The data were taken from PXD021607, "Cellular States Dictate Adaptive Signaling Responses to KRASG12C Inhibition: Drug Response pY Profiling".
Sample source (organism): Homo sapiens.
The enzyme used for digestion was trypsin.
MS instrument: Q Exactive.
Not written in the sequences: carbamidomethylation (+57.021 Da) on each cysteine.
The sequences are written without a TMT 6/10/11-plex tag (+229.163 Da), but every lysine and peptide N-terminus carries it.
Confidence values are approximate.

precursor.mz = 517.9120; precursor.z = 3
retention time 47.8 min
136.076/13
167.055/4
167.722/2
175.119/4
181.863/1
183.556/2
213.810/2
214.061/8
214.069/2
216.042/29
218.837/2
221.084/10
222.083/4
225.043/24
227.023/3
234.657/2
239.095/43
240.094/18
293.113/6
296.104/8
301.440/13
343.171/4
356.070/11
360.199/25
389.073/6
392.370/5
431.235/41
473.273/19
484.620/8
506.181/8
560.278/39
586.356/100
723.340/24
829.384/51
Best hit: GWLY[+79.9663]YEAGQR
Confidence: 99%
Modified residues: phosphorylation on Y4
Calculated monoisotopic mass: 1550.7122 Da
Protein match: Plectin (PLEC, Q15149)
Organism: Homo sapiens
Ion assignments: b3 (586.356), b4 (829.384), y4 (431.235), y5 (560.278), Y(ph) immonium (216.042), y3 (360.199), y6 (723.340), b2 (473.273), Y immonium (136.076), internal YE (293.113), y3-NH3 (343.171), y1 (175.119)